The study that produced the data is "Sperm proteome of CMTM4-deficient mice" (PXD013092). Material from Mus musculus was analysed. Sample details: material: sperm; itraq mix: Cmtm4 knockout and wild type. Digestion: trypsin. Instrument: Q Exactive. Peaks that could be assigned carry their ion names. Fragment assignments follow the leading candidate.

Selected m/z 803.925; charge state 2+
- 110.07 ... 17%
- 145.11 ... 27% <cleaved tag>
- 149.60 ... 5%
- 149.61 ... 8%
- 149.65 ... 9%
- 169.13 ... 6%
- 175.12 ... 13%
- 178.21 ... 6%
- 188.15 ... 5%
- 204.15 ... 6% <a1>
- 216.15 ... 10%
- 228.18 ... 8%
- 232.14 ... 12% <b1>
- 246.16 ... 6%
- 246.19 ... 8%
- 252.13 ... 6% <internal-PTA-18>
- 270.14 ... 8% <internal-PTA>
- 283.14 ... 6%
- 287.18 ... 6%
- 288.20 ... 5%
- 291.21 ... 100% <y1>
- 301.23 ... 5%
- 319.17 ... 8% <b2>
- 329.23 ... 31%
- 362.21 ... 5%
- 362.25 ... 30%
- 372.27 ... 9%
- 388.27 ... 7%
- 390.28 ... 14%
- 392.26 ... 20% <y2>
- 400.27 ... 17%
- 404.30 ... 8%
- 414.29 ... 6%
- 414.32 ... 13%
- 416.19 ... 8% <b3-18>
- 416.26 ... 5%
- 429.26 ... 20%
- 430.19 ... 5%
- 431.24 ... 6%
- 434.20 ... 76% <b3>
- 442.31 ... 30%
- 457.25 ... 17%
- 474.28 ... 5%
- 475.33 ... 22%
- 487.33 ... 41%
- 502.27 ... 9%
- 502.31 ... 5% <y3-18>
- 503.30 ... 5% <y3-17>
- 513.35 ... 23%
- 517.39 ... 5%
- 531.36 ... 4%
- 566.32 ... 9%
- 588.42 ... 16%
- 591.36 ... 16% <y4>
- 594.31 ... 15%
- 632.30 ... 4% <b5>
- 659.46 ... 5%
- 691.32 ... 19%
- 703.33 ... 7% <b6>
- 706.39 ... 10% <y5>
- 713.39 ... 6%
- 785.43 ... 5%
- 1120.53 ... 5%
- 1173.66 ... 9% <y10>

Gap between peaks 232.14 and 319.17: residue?
The interval measures 87.03 and matches serine (S), residue mass 87.03.

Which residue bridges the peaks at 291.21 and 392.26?
gap=101.05; residue=threonine (T); residue mass=101.05

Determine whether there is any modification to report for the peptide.
Yes, the peptide carries an iTRAQ 4-plex tag on the N-terminus and an iTRAQ 4-plex tag on K13.

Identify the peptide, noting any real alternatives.
(+144.10)-SSDPTAVVDAQTK(+144.10)
P(correct): 0.99
Could also be: -

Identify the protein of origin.
Choline dehydrogenase, mitochondrial (Chdh, Q8BJ64), residues 523 to 535.

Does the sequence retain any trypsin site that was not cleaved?
No site was missed.

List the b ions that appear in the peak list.
b1, b2, b3, b5 and b6.

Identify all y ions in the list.
y1, y2, y4, y5 and y10.